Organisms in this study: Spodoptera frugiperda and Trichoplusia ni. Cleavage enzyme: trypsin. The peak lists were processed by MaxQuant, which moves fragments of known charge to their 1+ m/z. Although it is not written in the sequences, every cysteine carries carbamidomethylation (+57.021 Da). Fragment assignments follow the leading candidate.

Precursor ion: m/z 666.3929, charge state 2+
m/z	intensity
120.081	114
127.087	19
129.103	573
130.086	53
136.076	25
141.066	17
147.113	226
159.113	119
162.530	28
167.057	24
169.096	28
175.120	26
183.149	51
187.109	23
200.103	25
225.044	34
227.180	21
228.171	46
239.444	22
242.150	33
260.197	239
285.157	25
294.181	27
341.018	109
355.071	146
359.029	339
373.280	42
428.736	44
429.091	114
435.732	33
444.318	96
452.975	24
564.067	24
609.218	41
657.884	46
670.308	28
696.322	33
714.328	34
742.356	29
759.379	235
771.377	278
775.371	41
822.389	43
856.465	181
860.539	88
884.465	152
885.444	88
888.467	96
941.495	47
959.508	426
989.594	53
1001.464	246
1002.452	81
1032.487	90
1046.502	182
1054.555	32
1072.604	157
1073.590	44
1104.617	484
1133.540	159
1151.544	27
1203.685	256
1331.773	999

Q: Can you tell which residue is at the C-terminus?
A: Lysine, i.e. K.

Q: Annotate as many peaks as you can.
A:
147.113  y1 +K
260.197  y2 +L
373.280  y3 +I
444.318  y4 +A
860.539  y8
989.594  y9 +E
1104.617  y10 +D
1203.685  y11 +V
228.171  b2 +KV
888.467  b8
959.508  b9 +A
129.103  y1-H2O
130.086  y1-NH3
435.732  b8-H2O^2+
941.495  b9-H2O
657.884  parent-NH3^2+
1331.773  parent

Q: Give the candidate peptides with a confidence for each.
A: KVDETTTLAILK [0.99]

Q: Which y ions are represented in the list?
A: y1, y2, y3, y4, y8, y9, y10 and y11.

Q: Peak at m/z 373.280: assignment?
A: The ion at m/z 373.280 is y3, corresponding to the last 3 residues (ILK), charge 1+.

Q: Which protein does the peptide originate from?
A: SFRICE_000228 (SFRICE_000228, A0A2H1V354, Spodoptera frugiperda), residues 372 to 383; the same sequence is also encoded elsewhere (other genes: 2).